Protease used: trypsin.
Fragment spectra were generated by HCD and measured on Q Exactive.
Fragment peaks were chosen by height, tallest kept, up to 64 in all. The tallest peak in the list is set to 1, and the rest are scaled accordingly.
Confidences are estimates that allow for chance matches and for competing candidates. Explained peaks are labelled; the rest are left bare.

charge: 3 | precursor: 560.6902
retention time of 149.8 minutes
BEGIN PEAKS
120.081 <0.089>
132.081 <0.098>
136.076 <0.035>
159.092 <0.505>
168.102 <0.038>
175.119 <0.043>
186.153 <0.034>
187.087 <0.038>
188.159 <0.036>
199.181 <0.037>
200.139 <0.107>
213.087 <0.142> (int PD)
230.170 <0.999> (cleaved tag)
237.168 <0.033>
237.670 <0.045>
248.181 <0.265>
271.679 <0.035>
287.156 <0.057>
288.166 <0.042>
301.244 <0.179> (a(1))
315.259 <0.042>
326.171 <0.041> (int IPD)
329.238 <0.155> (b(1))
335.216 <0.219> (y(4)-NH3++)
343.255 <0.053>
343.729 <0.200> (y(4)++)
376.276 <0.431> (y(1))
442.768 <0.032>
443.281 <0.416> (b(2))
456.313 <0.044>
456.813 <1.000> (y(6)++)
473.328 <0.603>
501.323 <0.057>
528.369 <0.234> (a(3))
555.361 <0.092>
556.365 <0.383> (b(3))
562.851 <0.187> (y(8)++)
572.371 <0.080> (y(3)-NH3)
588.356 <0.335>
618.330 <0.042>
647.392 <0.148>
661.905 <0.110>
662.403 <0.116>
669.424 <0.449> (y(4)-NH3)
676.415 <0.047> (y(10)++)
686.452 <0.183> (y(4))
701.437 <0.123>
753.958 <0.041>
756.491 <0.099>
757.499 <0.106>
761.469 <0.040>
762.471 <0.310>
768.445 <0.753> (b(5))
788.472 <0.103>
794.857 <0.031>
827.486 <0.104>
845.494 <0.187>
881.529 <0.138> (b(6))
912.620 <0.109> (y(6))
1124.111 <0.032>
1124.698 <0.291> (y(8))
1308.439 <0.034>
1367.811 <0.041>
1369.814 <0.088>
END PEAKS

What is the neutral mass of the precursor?
(m/z − 1.00728) × 3 = 1679.049 Da.

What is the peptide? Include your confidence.
1. (+229.16)-VNIPDLLPGRK(+229.16) 99%

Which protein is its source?
Fibronectin (FN1, P02751), residues 775 to 785.

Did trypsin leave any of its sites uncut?
The peptide has 1, after R10.

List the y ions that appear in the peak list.
y1, y4, y6, y8 and y10.

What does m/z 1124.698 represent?
The peak at m/z 1124.698 belongs to y(8), i.e. the last 8 residues (PDLLPGRK), charge 1+.